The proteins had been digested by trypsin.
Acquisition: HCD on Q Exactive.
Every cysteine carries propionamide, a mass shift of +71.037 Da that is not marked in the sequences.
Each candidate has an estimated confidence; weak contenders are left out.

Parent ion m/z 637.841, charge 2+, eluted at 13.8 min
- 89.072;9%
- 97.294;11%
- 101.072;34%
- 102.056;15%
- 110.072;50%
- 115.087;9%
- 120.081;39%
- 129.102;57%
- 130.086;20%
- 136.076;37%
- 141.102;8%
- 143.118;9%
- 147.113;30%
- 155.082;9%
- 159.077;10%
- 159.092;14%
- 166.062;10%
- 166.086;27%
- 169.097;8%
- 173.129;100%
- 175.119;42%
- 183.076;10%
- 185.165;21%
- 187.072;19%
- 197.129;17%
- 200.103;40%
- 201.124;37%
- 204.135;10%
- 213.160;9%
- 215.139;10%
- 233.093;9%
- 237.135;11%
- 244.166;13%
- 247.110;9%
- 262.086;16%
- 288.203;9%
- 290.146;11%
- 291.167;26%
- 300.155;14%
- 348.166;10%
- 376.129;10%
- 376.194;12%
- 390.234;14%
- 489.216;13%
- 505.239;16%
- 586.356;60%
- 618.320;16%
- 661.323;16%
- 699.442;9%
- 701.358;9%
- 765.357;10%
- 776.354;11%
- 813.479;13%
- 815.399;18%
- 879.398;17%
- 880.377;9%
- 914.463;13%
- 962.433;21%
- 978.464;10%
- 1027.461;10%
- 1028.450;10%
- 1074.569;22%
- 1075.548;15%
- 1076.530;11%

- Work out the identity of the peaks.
  147.113 is y1, 204.135 is y2, 291.167 is y3, 390.234 is y4, 586.356 is y6, 699.442 is y7, 813.479 is y8, 1074.569 is y10, 201.124 is b2, 129.102 is y1-18, 130.086 is y1-17, 173.129 is a2, 376.129 is internal SCN, 489.216 is internal SCNI

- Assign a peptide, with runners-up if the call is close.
  TVSCNIPVVSGK - almost certain

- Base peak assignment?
  m/z 173.129 corresponds to a2, i.e. the first 2 residues (TV), charge 1+, minus CO.

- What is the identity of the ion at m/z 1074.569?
  The ion at m/z 1074.569 is y10, corresponding to the last 10 residues (SCNIPVVSGK), charge 1+.

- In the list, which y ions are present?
  y1, y2, y3, y4, y6, y7, y8 and y10.

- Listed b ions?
  b2.